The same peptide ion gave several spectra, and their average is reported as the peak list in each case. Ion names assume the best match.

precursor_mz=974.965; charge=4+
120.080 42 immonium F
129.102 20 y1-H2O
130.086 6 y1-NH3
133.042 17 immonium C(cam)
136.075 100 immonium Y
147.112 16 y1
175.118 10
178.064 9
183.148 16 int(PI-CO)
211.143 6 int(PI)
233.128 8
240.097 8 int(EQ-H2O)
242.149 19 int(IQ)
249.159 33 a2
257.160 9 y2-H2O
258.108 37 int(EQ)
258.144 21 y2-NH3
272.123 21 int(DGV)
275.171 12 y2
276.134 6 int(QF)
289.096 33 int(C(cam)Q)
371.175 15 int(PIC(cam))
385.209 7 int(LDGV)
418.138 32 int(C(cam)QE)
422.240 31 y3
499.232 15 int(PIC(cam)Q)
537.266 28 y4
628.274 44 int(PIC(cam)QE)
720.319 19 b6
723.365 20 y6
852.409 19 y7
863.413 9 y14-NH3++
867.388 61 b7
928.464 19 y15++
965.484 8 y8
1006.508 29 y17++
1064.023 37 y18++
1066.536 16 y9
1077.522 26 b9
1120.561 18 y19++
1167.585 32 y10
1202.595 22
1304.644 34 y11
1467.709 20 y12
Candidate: LYGEQEFPIC(cam)QEYLDGVIQFYHTTIESVDFQK
Certainty: 99%
Formula: C179H258N40O56S
Theoretical neutral mass: 3895.8291 Da
Matched intensity: 95%
Cleavages seen: 18 of 31
Order not fixed by the main ion series: L1-E6, P8-I9, C10-Y13, G16-V17, I18-F20, S27-V28

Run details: Sample origin: Homo sapiens. The method of fragmentation was HCD.